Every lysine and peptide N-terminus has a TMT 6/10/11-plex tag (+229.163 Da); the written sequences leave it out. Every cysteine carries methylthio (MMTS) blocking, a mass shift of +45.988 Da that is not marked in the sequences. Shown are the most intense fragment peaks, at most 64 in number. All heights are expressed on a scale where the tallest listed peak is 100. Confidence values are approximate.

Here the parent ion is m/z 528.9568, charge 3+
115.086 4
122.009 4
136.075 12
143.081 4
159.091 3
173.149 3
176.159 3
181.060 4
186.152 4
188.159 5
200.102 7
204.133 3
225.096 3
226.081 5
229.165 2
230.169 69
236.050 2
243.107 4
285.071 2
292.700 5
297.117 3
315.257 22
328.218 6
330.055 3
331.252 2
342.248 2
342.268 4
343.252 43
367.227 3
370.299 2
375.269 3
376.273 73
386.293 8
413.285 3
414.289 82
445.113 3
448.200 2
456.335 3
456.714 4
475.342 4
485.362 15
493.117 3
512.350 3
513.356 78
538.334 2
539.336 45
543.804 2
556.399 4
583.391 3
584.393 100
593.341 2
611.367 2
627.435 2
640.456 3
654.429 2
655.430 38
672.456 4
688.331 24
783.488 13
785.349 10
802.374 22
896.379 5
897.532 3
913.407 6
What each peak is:
ion	m/z
y1	376.273
y2	539.336
y3	688.331
y4	802.374
b1	343.252
b2	414.289
b3	513.356
b4	584.393
b5	655.430
b6	783.488
b7	897.532
y4-NH3	785.349
y5-NH3	913.407
a1	315.257
a2	386.293
a3	485.362
a4	556.399
a5	627.435
int AA-CO	115.086
int AA	143.081
int AQ	200.102
int QN	243.107
immonium Y	136.075
intact tag	230.169
Proposed peptide: IAVAAQNCYK
Reliability: 0.99
Modifications: only the fixed ones
Molecular formula: C64[13C]8H119N15[15N]2O18S2
Monoisotopic mass: 1583.8570 Da
Precursor error: -5.3 ppm
Explained intensity: 84%
Cleavages seen: 9 of 9
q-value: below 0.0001
Neutral mass: 1583.849 Da

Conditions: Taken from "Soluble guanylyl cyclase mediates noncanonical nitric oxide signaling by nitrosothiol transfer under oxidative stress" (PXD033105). Species listed for the study: Mus musculus and Rattus norvegicus. Peptides were produced with trypsin as the protease. Acquired on Q Exactive HF.